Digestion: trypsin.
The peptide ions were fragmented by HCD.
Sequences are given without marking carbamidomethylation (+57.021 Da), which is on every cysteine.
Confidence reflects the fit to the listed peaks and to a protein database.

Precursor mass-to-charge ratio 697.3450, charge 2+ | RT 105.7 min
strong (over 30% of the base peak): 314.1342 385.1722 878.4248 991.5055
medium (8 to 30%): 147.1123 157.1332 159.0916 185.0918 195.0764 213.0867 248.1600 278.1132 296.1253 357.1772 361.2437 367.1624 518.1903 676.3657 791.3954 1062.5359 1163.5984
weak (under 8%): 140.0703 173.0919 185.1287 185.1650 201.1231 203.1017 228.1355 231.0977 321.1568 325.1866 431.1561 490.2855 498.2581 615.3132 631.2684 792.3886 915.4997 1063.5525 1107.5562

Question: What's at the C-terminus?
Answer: Lysine, written K.

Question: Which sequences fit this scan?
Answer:
- ETTALSDWEITK | 99%

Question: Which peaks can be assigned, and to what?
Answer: 878.4248 is y7, 991.5055 is y8, 385.1722 is b4-H2O, 314.1342 is b3-H2O, 1062.5359 is y9, 676.3657 is y5, 248.1600 is y2, 518.1903 is SDWE internal, 213.0867 is b2-H2O, 1163.5984 is y10, 147.1123 is y1, 157.1332 is AL-CO internal, 361.2437 is y3, 791.3954 is y6, 159.0916 is imm. W, 173.0919 is TA internal, 231.0977 is b2, 431.1561 is DWE internal, 185.1287 is AL internal, 201.1231 is LS internal, 203.1017 is a2, 490.2855 is y4, 498.2581 is b5-H2O

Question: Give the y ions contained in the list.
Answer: y1, y2, y3, y4, y5, y6, y7, y8, y9 and y10.

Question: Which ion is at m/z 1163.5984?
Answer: The peak at m/z 1163.5984 is the ion y10, which here means the last 10 residues (TALSDWEITK), charge 1+.

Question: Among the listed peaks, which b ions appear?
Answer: b2.